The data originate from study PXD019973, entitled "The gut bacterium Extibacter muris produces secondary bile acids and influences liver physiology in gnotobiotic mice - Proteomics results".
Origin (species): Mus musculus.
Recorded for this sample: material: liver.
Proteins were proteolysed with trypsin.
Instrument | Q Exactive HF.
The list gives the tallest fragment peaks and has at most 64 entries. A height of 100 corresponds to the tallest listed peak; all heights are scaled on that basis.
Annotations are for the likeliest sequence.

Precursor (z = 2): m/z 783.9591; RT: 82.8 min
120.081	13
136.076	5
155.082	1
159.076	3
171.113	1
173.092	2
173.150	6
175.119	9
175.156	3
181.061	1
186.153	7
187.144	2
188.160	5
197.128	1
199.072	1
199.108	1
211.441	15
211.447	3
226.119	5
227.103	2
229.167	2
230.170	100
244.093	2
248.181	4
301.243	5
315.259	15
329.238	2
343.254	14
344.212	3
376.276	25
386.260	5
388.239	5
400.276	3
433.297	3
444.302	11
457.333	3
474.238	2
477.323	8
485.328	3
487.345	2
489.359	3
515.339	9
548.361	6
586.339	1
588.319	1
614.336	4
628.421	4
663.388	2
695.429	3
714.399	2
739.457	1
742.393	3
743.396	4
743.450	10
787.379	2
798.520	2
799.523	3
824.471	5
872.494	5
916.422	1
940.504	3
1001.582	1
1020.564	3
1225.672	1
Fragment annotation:
376.276  y1
477.323  y2
548.361  y3
695.429  y4
824.471  y5
343.254  b1
444.302  b2
515.339  b3
628.421  b4
743.450  b5
872.494  b6
315.259  a1
487.345  a3
120.081  imm F
230.170  whole tag
Leading candidate: [TMT6plex]-ITALDEFATK[TMT6plex], probability 0.99
Theoretical neutral mass: 1565.9071 Da
Error: -2.2 ppm
Share of listed intensity explained: 60%
Protein's organism: Mus musculus